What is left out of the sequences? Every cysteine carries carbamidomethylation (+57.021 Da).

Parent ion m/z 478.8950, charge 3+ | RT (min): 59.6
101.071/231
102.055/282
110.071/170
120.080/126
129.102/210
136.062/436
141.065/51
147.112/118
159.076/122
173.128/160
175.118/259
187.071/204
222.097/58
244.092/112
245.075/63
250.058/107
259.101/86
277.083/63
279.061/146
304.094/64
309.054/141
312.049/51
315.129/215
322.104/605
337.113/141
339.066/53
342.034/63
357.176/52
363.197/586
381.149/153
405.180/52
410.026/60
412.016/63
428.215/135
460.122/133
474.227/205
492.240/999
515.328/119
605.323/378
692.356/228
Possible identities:
1. ADQLADESLESTR | near certain, 99%
Calculated monoisotopic mass: 1433.6634 Da | Precursor mass error: -0.2 ppm | Backbone bonds with an ion: 8 of 12 | Observed mass: 1433.663 Da | Order not shown by the fragments: A1-D2, A5-E7, S11-T12
Fragment annotation: 492.240 y4, 363.197 y3, 605.323 y5, 102.055 imm(E), 175.118 y1, 101.071 imm(Q), 692.356 y6, 315.129 b3, 474.227 y4-H2O, 187.071 b2, 428.215 b4, 159.076 a2, 244.092 DQ internal, 245.075 DE internal, 357.176 DQL internal

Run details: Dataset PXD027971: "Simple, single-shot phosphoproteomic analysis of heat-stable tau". The study covers Macaca mulatta and Rattus norvegicus. Sample details: material: dorsolateral prefrontal cortex; time: 7 years of age; age group: young; extract: heat-stable fraction, TiO2 phosphopeptide enrichment. Protease for the digest: trypsin. Mass spectrometer used: Q Exactive.